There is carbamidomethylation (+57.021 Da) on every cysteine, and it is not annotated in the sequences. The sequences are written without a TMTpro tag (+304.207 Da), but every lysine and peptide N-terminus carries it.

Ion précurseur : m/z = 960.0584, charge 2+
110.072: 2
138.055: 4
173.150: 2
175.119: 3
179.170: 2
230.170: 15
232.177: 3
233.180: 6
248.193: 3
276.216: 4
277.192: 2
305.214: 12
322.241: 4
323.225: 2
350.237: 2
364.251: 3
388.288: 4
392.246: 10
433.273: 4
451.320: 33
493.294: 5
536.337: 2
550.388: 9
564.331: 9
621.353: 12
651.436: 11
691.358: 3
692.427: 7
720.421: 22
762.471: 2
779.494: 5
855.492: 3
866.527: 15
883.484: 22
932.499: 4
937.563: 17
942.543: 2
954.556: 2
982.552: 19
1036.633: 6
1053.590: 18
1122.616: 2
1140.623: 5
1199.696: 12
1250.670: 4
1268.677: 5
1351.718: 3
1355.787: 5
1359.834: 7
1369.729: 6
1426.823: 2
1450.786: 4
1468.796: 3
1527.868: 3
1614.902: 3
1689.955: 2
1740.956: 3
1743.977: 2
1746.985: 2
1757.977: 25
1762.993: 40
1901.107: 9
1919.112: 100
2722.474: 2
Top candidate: STAGVYVASQTVK - 99%
Modifications: only the fixed ones; Molecular formula: C73[13C]14H145N17[15N]4O26; Precursor error: +0.1 ppm; Organism: Python bivittatus; Precursor neutral mass: 1918.102 Da
Fragment matches: {"y1": 451.32, "y2": 550.39, "y3": 651.44, "y4": 779.49, "y5": 866.53, "y6": 937.56, "y7": 1036.63, "y8": 1199.70, "y10": 1355.79, "y11": 1426.82, "y12": 1527.87, "b1": 392.25, "b2": 493.29, "b3": 564.33, "b4": 621.35, "b5": 720.42, "b6": 883.48, "b7": 982.55, "b8": 1053.59, "b9": 1140.62, "b10": 1268.68, "b11": 1369.73, "b12": 1468.80, "y4-NH3": 762.47, "b9-H2O": 1122.62, "b10-H2O": 1250.67, "b11-H2O": 1351.72, "b12-H2O": 1450.79, "a1": 364.25, "a3": 536.34, "a5": 692.43, "a6": 855.49, "a7": 954.56, "parent": 1919.11, "whole tag": 305.21}

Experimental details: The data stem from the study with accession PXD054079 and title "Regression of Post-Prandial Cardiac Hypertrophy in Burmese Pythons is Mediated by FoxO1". Species sampled: Python bivittatus. Sample details: material: heart ventricle tissue; mixed: pooled feeding timepoints (TMT multiplex). Protein cleavage by trypsin. MS instrument: Q Exactive HF-X. Fragment peaks have been charge-reduced to 1+ wherever their charge could be determined.